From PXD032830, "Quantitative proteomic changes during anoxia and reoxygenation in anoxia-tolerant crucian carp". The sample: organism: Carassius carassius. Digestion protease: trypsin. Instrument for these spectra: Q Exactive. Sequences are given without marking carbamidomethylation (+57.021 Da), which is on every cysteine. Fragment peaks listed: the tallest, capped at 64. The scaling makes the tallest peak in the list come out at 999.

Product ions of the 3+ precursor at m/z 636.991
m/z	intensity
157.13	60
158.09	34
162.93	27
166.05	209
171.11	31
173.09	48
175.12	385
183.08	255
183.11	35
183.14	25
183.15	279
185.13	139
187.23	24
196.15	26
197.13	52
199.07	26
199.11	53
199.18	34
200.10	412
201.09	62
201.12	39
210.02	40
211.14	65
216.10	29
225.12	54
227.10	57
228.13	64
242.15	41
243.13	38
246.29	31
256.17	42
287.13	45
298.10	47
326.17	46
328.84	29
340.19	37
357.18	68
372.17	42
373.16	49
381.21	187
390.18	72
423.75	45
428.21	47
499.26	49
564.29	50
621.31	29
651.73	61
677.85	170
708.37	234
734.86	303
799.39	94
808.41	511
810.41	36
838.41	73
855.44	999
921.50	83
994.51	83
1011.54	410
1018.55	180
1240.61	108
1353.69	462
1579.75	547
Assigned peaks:
175.12  y1
708.37  y6
855.44  y7
1011.54  y8
1240.61  y10
1353.69  y11
734.86  y12(2+)
200.10  b2
158.09  y1-NH3
287.13  y2-NH3
838.41  y7-NH3
994.51  y8-NH3
1579.75  y13-NH3
183.08  b2-NH3
225.12  IE-H2O internal
228.13  LN internal
242.15  QL internal
243.13  IE internal
357.18  LQD internal
499.26  LNDR internal
Possible sequences:
1) AQLQDLNDRFAGYIER, 0.99
Modifications: none
Molecular formula: C83H129N25O27
Backbone bonds with an ion: 8 of 15
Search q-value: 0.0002
Precursor neutral mass: 1907.951 Da
Order taken from the database: A1-Q2, L3-Q4, N7-D8, A11-E15